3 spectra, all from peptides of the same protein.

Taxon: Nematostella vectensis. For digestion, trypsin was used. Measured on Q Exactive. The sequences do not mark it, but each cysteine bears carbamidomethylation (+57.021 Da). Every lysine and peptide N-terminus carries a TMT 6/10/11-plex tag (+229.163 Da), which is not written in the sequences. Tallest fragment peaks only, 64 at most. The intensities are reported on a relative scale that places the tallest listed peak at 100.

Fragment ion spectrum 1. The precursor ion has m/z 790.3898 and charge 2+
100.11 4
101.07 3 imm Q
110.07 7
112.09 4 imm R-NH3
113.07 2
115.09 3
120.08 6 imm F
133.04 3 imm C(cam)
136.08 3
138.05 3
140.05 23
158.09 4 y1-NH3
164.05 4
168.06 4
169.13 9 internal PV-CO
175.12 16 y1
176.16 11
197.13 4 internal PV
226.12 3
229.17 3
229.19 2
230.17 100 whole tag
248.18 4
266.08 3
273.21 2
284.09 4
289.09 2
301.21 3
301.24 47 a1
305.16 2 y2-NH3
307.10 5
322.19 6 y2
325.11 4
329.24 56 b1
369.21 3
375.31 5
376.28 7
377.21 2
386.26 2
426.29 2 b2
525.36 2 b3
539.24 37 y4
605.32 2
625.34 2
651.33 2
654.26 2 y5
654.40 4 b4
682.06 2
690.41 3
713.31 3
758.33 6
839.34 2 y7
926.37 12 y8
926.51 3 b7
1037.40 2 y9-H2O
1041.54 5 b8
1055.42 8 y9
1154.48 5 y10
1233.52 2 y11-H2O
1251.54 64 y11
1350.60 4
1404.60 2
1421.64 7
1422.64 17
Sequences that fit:
#1 VPVESGQDGCFR, 0.99

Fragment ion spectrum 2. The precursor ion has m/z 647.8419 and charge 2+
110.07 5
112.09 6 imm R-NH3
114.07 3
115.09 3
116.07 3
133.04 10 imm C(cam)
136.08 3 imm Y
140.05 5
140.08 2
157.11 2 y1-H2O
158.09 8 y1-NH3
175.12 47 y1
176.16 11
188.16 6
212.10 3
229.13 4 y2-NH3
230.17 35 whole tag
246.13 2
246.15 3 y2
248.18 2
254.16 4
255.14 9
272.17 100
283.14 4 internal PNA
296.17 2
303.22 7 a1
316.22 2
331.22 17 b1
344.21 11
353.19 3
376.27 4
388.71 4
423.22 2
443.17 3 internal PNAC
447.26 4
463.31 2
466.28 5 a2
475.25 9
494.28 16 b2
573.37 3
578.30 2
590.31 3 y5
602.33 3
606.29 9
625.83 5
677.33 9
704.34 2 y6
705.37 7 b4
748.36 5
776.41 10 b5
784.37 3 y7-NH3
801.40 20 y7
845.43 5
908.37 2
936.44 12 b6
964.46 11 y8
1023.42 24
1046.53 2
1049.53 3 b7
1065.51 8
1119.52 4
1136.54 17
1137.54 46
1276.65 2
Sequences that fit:
#1 TYPNACIAR, 0.99

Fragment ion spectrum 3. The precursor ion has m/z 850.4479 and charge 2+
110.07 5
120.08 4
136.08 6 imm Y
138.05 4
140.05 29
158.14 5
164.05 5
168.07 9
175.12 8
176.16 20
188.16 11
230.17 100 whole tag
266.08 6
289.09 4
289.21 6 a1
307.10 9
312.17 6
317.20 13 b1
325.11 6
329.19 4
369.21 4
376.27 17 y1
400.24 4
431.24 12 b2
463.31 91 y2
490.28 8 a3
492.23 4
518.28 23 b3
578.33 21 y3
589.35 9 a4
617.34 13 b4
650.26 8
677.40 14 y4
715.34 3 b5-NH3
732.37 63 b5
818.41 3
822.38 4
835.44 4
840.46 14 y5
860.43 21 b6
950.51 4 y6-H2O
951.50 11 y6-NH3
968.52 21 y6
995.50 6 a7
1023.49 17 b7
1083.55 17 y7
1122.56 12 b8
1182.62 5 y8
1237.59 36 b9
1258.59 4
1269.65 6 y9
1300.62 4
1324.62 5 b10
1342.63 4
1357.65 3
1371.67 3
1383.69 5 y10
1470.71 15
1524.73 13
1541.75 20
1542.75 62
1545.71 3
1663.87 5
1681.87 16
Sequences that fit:
#1 SNSVDQYVDSK, 0.99

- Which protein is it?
  Kazal-like domain-containing protein (NEMVEDRAFT_v1g183284, A7RY27).

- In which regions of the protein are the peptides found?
  SNSVDQYVDSK (73-83), VPVESGQDGCFR (530-541), TYPNACIAR (634-642).

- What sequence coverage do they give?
  32 of 959 residues, which is 3%.